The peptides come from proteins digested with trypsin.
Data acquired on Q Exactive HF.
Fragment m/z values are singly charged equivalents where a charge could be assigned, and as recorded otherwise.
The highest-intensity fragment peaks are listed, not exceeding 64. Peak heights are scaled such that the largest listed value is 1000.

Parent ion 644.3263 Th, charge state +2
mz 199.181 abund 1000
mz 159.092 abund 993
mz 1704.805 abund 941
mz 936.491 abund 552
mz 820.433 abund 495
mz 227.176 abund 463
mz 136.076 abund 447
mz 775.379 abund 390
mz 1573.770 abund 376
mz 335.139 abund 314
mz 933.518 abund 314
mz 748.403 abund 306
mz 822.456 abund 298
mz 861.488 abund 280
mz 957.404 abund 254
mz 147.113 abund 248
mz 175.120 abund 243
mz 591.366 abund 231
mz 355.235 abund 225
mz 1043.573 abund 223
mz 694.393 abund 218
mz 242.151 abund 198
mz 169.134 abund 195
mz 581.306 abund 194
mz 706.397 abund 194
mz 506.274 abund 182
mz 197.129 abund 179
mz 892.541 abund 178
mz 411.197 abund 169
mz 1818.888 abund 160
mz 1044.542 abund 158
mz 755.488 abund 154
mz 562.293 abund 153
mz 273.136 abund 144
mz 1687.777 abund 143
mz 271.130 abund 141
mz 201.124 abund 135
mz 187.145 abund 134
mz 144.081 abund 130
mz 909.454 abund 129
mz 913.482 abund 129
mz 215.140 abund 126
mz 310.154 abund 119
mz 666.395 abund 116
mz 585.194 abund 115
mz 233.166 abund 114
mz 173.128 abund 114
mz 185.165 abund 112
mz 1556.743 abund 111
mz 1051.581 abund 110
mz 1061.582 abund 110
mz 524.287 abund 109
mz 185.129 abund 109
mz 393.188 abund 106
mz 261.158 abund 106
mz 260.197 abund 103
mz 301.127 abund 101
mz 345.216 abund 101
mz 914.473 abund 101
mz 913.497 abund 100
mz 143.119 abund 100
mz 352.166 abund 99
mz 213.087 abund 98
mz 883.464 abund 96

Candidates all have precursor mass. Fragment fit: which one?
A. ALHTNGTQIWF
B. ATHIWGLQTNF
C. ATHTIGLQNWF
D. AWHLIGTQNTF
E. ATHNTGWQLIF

The peptide is ATHTIGLQNWF (C). Compare the matched b and y ions: 3 for A, 1 for B, 8 for C, 0 for D and 2 for E.

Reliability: 0.99
Assigned peaks: y2 352.17, b3 310.15, b4 411.20, b5 524.29, b6 581.31, b7 694.39, b8 822.46, b9 936.49, b4-H2O 393.19, b5-H2O 506.27, a7 666.40, immonium W 159.09